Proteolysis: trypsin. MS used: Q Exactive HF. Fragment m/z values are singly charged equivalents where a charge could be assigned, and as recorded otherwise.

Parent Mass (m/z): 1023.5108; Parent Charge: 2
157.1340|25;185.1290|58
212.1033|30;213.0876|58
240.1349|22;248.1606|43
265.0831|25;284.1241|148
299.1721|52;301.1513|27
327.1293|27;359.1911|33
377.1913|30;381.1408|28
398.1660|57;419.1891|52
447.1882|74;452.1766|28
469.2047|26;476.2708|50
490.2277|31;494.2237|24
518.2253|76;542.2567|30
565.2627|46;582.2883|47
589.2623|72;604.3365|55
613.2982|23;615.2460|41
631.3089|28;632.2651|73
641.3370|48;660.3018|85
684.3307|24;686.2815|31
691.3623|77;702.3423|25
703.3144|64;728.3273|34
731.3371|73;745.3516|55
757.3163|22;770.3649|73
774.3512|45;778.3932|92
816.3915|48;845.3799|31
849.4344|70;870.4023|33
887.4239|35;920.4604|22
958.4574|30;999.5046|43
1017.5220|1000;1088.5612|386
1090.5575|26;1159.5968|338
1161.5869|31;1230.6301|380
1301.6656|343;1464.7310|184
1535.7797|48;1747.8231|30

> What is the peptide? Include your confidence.
#1 IANPDAYAAAAPAASSGAVETK | near certain

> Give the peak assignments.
{"a2": 157.1340, "b2": 185.1290, "internal NP": 212.1033, "internal PD": 213.0876, "internal AAP": 240.1349, "y2": 248.1606, "internal PDA": 284.1241, "b3": 299.1721, "internal NPD": 327.1293, "y3-H2O": 359.1911, "internal ANPD": 398.1660, "internal PDAY": 447.1882, "y4": 476.2708, "b5-NH3": 494.2237, "internal PDAYA": 518.2253, "b6-NH3": 565.2627, "b6": 582.2883, "internal PDAYAA": 589.2623, "y6": 604.3365, "y7": 691.3623, "b7-NH3": 728.3273, "b7": 745.3516, "y8": 778.3932, "b8": 816.3915, "y9": 849.4344, "b9-NH3": 870.4023, "b9": 887.4239, "y10": 920.4604, "b10": 958.4574, "y11-H2O": 999.5046, "y11": 1017.5220, "y12": 1088.5612, "y13": 1159.5968, "y14": 1230.6301, "y15": 1301.6656, "y16": 1464.7310, "y17": 1535.7797}